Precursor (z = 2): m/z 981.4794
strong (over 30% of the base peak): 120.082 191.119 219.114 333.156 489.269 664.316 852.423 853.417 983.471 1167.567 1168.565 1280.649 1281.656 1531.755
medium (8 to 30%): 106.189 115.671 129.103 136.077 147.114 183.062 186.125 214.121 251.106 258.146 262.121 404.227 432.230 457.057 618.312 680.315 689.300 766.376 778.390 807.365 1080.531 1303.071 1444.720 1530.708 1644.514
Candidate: AFNVSYLSVESFEDVQK
Conf.: 99%
Calculated mass: 1960.9418 Da | Bond coverage: 10 of 16 | From protein: D-2-hydroxyglutarate--pyruvate transhydrogenase DLD2 (DLD2, P46681) | Residues: 280-296 | Organism: Saccharomyces cerevisiae | Neutral mass: 1960.944 Da
Identified fragments:
- Imm-F, 120.08
- y1-H2O, 129.10
- Imm-Y, 136.08
- y1, 147.11
- int NV-CO, 186.13
- a2, 191.12
- int NV, 214.12
- b2, 219.11
- int SY, 251.11
- y2-NH3, 258.15
- int FN, 262.12
- b3, 333.16
- b4, 432.23
- y4, 489.27
- y5, 618.31
- b6-H2O, 664.32
- b7-NH3, 778.39
- y7, 852.42
- y9, 1080.53
- y10, 1167.57
- y10 isotope, 1168.57
- y11, 1280.65
- y13, 1530.71

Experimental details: Sample origin: Saccharomyces cerevisiae. The study screens AMPylated (and phosphorylated) proteins in yeast mitochondria from wild-type cells and cells lacking the SelO-family AMPylase Fmp40. Percoll-purified mitochondria from both strains were analysed label-free, alongside Trx3-myc pull-downs from both backgrounds. A role for Atp16 serine 29 modification in ATP synthase coupling was then tested with point mutants. The sample: material: mitochondria; genotype: fmp40 deletion; method: Orbitrap Exploris 480, DDA positive mode. Proteolysis was carried out with trypsin. Fragmentation by HCD.